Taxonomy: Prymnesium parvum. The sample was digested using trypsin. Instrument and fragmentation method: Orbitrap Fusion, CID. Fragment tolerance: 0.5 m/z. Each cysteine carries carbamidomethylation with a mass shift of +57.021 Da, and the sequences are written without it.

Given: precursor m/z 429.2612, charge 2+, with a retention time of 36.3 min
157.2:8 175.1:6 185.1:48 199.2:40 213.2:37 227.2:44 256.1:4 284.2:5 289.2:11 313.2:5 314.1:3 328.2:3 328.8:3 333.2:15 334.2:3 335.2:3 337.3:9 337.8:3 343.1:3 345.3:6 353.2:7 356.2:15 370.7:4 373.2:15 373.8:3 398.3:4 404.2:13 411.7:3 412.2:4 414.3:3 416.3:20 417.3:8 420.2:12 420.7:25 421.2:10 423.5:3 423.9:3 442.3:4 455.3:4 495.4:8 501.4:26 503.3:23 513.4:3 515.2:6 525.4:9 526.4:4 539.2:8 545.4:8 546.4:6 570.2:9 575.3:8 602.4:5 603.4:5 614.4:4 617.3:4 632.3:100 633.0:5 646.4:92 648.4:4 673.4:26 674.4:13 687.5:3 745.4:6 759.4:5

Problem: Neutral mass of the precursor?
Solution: (m/z − 1.00728) × 2 = 856.508 Da.

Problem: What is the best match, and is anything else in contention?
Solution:
- LAASVAAVR: 0.98

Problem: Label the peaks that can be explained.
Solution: y1 +R (175.1) | y3 +AV (345.3) | y4 +A (416.3) | y5 +V (515.2) | y6 +S (602.4) | y7 +A (673.4) | y7²⁺ (337.3) | b2 +LA (185.1) | b4 +AS (343.1) | b5 +V (442.3) | b6 +A (513.4) | b6-H2O (495.4) | p-H2O²⁺ (420.2) | y4 13C (417.3) | y7 13C (674.4)

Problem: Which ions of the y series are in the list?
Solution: y1, y3, y4, y5, y6 and y7.